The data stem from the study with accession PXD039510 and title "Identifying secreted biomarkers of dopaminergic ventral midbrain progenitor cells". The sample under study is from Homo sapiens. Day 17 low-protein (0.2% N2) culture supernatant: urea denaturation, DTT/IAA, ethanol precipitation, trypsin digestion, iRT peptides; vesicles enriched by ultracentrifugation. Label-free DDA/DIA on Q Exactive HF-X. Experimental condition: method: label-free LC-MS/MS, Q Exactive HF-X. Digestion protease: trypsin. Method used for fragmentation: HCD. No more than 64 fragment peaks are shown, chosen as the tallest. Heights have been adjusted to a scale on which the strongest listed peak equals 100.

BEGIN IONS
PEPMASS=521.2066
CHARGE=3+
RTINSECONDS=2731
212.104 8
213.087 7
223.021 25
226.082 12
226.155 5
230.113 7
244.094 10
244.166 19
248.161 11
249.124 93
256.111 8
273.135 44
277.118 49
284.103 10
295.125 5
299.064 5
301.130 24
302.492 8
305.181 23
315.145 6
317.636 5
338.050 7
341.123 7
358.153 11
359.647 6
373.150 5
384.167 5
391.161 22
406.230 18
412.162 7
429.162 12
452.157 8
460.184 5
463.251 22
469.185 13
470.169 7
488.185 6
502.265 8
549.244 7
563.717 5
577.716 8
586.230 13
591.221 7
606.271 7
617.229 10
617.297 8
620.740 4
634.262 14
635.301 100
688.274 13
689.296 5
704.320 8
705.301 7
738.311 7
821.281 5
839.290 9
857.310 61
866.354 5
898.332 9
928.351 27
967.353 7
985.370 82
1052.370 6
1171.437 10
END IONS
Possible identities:
1. FENWGAC(+119.00)DGGTGTK, 90%
Error: +0.4 ppm | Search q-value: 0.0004 | Species: Homo sapiens
Explained peaks: 226.082 internal EN-H2O, 244.094 internal EN, 248.161 y2, 249.124 a2, 273.135 internal NW-CO, 277.118 b2, 301.130 internal NW, 305.181 y3, 315.145 internal WGA, 338.050 internal C(+119.00)D, 358.153 internal NWG, 373.150 b3-H2O, 391.161 b3, 406.230 y4, 429.162 y8++, 463.251 y5, 502.265 y6-H2O, 577.716 y11-NH3++, 586.230 y11++, 606.271 a5, 634.262 b5, 635.301 y7, 688.274 b6-NH3, 705.301 b6, 857.310 y8, 928.351 y9, 967.353 y10-H2O, 985.370 y10